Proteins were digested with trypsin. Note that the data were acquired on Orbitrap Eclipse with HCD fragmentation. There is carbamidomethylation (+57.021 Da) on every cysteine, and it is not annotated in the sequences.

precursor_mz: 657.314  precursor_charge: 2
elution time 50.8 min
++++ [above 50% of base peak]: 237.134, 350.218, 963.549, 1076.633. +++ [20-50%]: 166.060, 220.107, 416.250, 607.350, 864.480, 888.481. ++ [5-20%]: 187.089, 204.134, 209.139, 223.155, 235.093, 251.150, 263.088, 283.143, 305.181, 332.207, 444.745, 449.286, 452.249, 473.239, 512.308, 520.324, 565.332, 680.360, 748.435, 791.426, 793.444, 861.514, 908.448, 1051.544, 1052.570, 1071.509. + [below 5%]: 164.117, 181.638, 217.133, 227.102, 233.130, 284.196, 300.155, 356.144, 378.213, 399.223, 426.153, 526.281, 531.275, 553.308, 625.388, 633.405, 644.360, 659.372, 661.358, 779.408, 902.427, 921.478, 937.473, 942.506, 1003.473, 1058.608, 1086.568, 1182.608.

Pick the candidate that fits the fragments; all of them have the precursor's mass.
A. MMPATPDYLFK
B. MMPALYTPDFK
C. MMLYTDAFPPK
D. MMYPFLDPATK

Answer: D (MMYPFLDPATK). b and y ions matched: 4 for A, 4 for B, 4 for C and 10 for D.

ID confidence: confident, 99%
Peak annotations: 888.481 is y8, 416.250 is y4, 263.088 is b2, 235.093 is a2, 444.745 is y8^2, 1051.544 is y9, 791.426 is y7, 399.223 is y4-NH3, 644.360 is y6, 526.281 is y9^2, 426.153 is b3, 531.275 is y5